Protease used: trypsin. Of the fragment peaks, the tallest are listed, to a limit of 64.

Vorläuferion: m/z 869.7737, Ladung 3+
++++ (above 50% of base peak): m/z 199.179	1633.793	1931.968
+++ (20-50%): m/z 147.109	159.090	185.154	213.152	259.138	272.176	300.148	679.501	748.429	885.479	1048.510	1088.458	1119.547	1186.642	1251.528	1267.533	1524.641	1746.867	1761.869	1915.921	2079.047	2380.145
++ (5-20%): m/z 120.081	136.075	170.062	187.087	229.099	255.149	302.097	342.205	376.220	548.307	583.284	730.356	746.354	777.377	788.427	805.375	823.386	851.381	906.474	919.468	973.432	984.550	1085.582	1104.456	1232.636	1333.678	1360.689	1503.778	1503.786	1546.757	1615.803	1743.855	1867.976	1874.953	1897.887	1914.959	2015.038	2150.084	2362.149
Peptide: VVNDTFGIEEGLM[+15.9949]TTVHSITATQK
Confidence: 99%
Modified residues: oxidation on M13
Theoretical neutral mass: 2606.2898 Da
Intensity explained: 26%
Bond coverage: 11 of 23
Neutral mass: 2606.299 Da
Order not shown by the fragments: V1-T5, G11-L12, H17-I19, T20-A21, T22-K24
Labelled peaks: 1931.968 = y18 | 885.479 = y8 | 2079.047 = y19 | 1761.869 = y16 | 1186.642 = y11 | 548.307 = y5 | 120.081 = imm F | 1867.976 = y18-CH4SO | 1503.786 = y14 | 1874.953 = y17 | 1333.678 = y12 | 1914.959 = y18-NH3 | 1743.855 = y16-H2O | 2015.038 = y19-CH4SO | 984.550 = y9 | 376.220 = y3 | 1615.803 = y15-NH3